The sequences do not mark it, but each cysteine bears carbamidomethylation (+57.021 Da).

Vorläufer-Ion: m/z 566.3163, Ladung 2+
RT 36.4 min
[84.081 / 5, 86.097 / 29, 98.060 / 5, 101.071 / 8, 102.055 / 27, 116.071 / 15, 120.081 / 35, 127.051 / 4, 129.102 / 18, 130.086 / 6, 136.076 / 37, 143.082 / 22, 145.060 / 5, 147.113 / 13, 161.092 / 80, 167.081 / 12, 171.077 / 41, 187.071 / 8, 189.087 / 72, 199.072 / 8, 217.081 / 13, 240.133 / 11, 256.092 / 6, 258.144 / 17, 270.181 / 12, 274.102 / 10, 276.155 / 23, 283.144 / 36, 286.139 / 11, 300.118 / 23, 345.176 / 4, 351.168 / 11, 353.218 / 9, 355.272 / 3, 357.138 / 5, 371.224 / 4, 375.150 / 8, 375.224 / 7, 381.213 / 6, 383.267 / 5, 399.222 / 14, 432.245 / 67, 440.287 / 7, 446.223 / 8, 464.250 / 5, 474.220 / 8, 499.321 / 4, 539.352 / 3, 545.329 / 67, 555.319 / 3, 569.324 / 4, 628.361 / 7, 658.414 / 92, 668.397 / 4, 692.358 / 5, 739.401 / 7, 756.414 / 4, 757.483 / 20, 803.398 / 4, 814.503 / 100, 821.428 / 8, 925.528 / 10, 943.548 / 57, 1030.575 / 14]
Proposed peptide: TSEGVILGVEK
Reliability: 99%
Modifications: none; Molecular formula: C49H86N12O18; Calculated monoisotopic mass: 1130.6183 Da; Explained intensity: 76%; Source protein: Proteasome subunit alpha type (SMACR_01694, A0A8S9A458); Precursor neutral mass: 1130.618 Da; Residues the ladder does not order: none
Explained peaks: 84.08: imm(K-NH3), 86.10: imm(L/I), 102.06: imm(E), 129.10: y_1-H2O, 130.09: y_1-NH3, 147.11: y_1, 161.09: a_2, 171.08: b_2-H2O, 187.07: internal EG, 189.09: b_2, 199.07: internal SE-H2O, 217.08: internal SE, 256.09: internal SEG-H2O, 258.14: y_2-H2O, 270.18: internal GVI, 274.10: internal SEG, 276.16: y_2, 286.14: internal EGV, 300.12: b_3-H2O, 357.14: b_4-H2O, 375.15: b_4, 375.22: y_3, 383.27: internal GVIL, 399.22: internal EGVI, 432.25: y_4, 446.22: a_5, 474.22: b_5, 545.33: y_5, 658.41: y_6, 739.40: b_8-H2O, 757.48: y_7, 814.50: y_8, 925.53: y_9-H2O, 943.55: y_9, 1030.58: y_10

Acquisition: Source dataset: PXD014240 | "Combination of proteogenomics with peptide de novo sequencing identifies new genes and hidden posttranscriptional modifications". Sample from Sordaria macrospora. Experimental condition: strain: R19027 (wild type); genotype: wild type; genome: PRJNA391581; material: mycelium; time: 7 days; medium: BMM liquid medium; method: trypsin digestion, pH 8. Proteolysis: trypsin.